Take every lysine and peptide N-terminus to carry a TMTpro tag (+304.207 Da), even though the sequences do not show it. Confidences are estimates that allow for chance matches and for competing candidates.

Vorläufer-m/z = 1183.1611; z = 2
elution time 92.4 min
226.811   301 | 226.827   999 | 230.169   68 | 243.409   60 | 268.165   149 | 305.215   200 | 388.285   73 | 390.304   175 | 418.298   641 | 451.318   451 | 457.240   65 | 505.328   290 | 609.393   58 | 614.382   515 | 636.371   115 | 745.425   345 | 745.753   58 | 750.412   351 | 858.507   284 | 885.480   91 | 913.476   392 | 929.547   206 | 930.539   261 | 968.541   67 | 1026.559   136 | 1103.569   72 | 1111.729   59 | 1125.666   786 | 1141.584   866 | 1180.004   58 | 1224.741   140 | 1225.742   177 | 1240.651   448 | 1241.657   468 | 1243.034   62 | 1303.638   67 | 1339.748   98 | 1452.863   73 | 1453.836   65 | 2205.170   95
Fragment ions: internal PVA = 268.165, cleaved tag = 305.215, a1 = 390.304, b1 = 418.298, y1 = 451.318, b2 = 505.328, y2 = 614.382, b3 = 636.371, y3 = 745.425, b4 = 750.412, y4 = 858.507, a5 = 885.480, b5 = 913.476, y5 = 929.547, b6 = 1026.559, y7 = 1125.666, b7 = 1141.584, y8 = 1224.741, y8 isotope = 1225.742, b8 = 1240.651, b8 isotope = 1241.657, y9 = 1339.748
Ranking:
* ISMNYLDVPVALMYK (99%)
Molecular formula: C97[13C]14H179N19[15N]4O28S2
Theoretical neutral mass: 2364.3082 Da
Precursor error: -0.3 ppm
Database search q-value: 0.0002
Source protein: Outer membrane protein beta-barrel domain-containing protein (Bd0293, Q6MR08)
Protein's organism: Bdellovibrio bacteriovorus
Precursor neutral mass: 2364.308 Da
Order not shown by the fragments: P9-V10

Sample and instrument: Organism of origin: Bdellovibrio bacteriovorus HD100. Recorded for this sample: strain: HD100 and K-12 MG1655; material: cell pellet; genotype: wild type; medium: Ca/HEPES buffer. Digestion enzyme: trypsin. Analysis was carried out on Orbitrap Fusion Lumos.